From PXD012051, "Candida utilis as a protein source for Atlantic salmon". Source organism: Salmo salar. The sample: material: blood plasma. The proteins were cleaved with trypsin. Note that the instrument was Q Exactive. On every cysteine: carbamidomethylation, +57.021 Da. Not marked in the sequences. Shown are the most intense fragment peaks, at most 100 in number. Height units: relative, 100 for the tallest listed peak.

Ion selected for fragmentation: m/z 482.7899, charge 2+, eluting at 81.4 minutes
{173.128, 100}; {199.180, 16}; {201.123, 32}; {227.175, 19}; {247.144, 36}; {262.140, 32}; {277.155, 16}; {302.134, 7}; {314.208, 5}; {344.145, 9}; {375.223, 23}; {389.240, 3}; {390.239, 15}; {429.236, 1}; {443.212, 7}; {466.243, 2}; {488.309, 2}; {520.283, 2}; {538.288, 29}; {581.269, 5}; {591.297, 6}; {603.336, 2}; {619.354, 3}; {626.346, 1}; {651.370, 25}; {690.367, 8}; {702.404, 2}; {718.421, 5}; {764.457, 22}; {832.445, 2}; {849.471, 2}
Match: SLILYLDK 0.99
PTMs: none | Formula: C46H77N9O13 | Monoisotopic mass: 963.5641 Da | Precursor error: +1.2 ppm | Bonds covered: 5 of 7 | Neutral mass: 963.565 Da
Fragment ions:
| m/z | ion |
|---|---|
| 173.128 | a2 |
| 199.180 | int LI-CO |
| 201.123 | b2 |
| 227.175 | int LI |
| 262.140 | y2 |
| 277.155 | int LY |
| 314.208 | b3 |
| 375.223 | y3 |
| 390.239 | int ILY |
| 538.288 | y4 |
| 651.370 | y5 |
| 764.457 | y6 |